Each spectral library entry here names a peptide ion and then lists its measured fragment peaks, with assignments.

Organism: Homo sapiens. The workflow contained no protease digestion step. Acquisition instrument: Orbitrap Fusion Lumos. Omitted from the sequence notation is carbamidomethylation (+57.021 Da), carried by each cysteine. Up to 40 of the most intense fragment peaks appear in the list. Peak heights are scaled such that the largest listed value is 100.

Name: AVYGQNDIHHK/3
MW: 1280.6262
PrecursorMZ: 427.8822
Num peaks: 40
110.071 9 immonium H
129.102 9 y1-H2O
136.076 70 immonium Y
143.118 85 a2
147.113 8 y1
171.113 20 b2
186.087 8 int GQ
201.134 7
221.092 8 int YG
235.144 5
266.161 11 y2-H2O
275.125 9 int HH
284.171 26 y2
349.150 6 int YGQ
421.230 20 y3
437.219 7 y7-H2O²⁺
465.730 5 y8-H2O²⁺
480.219 6 int NDIH
534.314 14 y4
547.261 6 y9-H2O²⁺
649.341 12 y5
665.299 8
746.368 6
763.384 45 y6
802.357 7
820.369 5
828.362 10
856.408 10
874.417 34 y7-NH3
891.442 16 y7
913.427 19
931.441 27 y8-NH3
948.464 100 y8
965.420 9
983.430 6
1076.480 6
1094.503 24 y9-NH3
1111.526 64 y9
1202.745 29
1281.710 9
Confidence: high

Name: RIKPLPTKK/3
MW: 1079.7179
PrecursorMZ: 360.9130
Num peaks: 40
129.102 24 y1-H2O
130.086 3 y1-NH3
147.113 4 y1
157.108 3
171.113 2 int PT-CO
183.149 7
199.107 4 int PT
225.171 3
230.150 8 int TK
233.678 3
234.176 3
242.198 4 a2
257.197 3 y2-H2O
270.192 5 b2
275.207 10 y2
287.219 5
327.202 7 int PTK
345.212 3
376.255 8 y3
381.260 4 b3-NH3
386.239 3
398.287 31 b3
421.280 3
455.297 7 y4-H2O
473.307 45 y4
483.376 3
495.340 21 b4
511.371 16
521.381 3
523.335 2
563.401 9
580.429 100 a5
586.392 3 y5
608.423 15 b5
677.479 7
778.529 4
934.618 2 b8
952.628 6
1062.714 3
1080.728 6 prec
Confidence: high